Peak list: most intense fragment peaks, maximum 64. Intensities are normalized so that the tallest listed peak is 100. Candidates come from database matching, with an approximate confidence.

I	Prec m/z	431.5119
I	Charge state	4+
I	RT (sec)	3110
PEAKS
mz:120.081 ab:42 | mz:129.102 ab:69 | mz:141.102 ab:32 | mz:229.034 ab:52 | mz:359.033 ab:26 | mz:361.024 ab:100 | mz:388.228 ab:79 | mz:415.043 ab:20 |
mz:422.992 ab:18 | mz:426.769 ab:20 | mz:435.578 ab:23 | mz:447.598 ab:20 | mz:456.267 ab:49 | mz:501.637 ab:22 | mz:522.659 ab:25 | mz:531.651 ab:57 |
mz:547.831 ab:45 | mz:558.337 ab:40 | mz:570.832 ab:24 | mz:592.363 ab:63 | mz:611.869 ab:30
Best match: KVVQQLRLEAGLNRV
Assignment confidence: strong
Runners-up: -
Modified residues: none | Chemical formula: C75H135N25O21 | From protein: Guanine nucleotide-binding protein G(I)/G(S)/G(O) subunit gamma-5 (GNG5, P63218) | Location: 12-26 | Organism: Homo sapiens
Marked peaks: 388.228 is y3, 547.831 is b9 2+, 558.337 is y5, 611.869 is b11 2+, 570.832 is y10 2+, 426.769 is b7 2+

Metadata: The sample is from Homo sapiens. The sample: material: frontal cortex; clinical group: Alzheimer's disease. Digested with Lys-N. Spectra were recorded on Orbitrap Eclipse using HCD fragmentation.